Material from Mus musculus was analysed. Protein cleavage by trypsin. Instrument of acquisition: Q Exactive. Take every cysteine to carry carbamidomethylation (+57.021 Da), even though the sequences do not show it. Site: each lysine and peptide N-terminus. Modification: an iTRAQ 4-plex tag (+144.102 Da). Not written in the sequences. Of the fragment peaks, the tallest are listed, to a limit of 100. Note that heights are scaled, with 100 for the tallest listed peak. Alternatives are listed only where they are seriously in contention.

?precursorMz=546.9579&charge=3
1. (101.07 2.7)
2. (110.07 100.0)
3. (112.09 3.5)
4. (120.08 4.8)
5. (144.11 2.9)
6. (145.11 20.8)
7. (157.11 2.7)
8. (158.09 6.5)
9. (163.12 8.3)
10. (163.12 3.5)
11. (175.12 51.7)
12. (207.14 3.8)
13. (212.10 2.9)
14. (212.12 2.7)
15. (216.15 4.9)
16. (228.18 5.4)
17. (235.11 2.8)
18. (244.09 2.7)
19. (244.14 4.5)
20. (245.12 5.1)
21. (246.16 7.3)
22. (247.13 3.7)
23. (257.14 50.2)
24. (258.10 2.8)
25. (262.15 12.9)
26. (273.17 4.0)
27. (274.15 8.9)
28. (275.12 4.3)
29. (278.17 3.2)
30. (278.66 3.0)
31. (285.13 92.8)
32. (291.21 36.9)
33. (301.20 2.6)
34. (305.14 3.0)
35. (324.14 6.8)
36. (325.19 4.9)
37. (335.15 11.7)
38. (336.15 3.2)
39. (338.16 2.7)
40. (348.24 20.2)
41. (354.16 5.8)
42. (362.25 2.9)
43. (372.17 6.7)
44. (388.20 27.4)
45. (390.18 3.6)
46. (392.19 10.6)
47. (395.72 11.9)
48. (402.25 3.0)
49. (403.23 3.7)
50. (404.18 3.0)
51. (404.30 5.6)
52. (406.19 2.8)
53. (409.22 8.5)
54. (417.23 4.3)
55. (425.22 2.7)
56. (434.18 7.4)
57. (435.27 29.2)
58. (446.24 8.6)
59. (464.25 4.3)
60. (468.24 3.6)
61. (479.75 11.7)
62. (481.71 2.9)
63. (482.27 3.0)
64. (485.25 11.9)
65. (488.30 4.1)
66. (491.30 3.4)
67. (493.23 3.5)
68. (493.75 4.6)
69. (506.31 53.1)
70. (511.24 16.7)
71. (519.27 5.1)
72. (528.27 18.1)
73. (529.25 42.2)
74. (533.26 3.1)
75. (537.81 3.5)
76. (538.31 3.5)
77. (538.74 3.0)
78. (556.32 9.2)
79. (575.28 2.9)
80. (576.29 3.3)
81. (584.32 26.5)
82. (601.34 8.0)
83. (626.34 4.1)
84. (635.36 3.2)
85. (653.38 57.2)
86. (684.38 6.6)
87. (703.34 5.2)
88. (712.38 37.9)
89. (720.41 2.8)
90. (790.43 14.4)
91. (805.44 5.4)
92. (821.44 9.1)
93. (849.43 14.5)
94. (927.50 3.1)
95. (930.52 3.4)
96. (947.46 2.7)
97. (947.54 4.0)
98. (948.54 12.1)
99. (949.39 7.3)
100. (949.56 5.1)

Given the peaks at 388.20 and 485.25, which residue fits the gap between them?
The step is 97.05; proline (P) has residue mass 97.05 and matches it.

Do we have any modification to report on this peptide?
No modifications to list.

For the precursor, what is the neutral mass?
1637.852 Da, obtained as 3 × (m/z − 1.00728).

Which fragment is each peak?
y(1) at 291.21, y(2) at 348.24, y(3) at 435.27, y(4) at 506.31, y(5) at 653.38, y(6) at 790.43, y(6)(2+) at 395.72, y(7) at 927.50, y(7)(2+) at 464.25, y(10)(2+) at 626.34, b(1) at 274.15, b(2) at 388.20, b(3) at 485.25, b(4) at 584.32, b(5) at 712.38, b(6) at 849.43, b(6)(2+) at 425.22, b(7)(2+) at 493.75, y(4)-H2O at 488.30, y(5)-H2O at 635.36, y(8)-H2O(2+) at 519.27, a(1) at 246.16, a(4) at 556.32, a(5) at 684.38, a(6) at 821.44, internal-NP at 212.10, internal-HH-CO at 247.13, internal-HF-CO at 257.14, internal-HH at 275.12, internal-HF at 285.13, internal-PVQ at 325.19, internal-HHFA at 493.23, imm(Q) at 101.07, imm(H) at 110.07, imm(F) at 120.08, tag ion at 145.11

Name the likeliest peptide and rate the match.
ENPVQHHFASGK - confident, 99%